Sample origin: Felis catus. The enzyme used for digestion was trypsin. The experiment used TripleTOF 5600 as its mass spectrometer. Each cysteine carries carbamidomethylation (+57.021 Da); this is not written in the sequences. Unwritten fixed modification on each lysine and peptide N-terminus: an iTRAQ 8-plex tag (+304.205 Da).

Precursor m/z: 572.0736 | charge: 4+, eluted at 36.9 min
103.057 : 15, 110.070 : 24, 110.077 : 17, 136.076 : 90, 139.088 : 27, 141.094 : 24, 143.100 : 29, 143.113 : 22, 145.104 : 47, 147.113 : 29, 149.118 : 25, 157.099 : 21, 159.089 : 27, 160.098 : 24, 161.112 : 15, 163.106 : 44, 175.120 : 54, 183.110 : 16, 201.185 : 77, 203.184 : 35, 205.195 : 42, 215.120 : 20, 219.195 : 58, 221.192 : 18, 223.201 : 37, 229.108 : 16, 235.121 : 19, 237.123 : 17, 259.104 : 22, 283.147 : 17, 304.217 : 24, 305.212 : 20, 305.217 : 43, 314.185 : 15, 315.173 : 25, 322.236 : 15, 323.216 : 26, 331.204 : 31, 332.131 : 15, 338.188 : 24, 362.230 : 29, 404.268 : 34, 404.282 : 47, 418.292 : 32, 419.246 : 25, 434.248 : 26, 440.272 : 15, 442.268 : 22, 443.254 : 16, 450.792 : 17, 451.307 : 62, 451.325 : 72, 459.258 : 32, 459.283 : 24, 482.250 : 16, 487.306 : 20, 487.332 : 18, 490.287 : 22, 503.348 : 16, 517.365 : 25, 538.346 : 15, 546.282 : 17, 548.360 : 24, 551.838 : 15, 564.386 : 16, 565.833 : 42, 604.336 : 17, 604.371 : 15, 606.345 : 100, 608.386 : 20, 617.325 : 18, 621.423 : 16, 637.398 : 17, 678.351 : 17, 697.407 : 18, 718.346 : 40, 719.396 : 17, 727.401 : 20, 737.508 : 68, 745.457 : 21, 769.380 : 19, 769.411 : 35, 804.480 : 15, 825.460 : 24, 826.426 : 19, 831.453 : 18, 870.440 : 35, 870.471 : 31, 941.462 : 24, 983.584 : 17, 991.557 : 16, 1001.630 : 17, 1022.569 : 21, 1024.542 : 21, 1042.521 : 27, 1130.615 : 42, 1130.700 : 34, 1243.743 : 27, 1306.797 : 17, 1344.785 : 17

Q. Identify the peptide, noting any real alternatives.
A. KYTEITATYFQGVR, probability 99%

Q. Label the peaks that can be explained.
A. {"Y immonium": 136.076, "y1": 175.120, "intact tag": 305.212, "y3-NH3": 314.185, "y3": 331.204, "b2-NH3²⁺": 442.268, "b2²⁺": 450.792, "y4": 459.258, "b4²⁺": 565.833, "y5": 606.345, "b1": 737.508, "y6": 769.411, "b9-H2O²⁺": 831.453, "y7": 870.440, "y8": 941.462, "b3": 1001.630, "y9": 1042.521, "b5": 1243.743, "b6": 1344.785}

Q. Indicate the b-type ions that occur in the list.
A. b1, b2, b3, b4, b5 and b6.

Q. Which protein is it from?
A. Glycogen debranching enzyme (AGL, A0ABI7YP35), residues 512 to 525.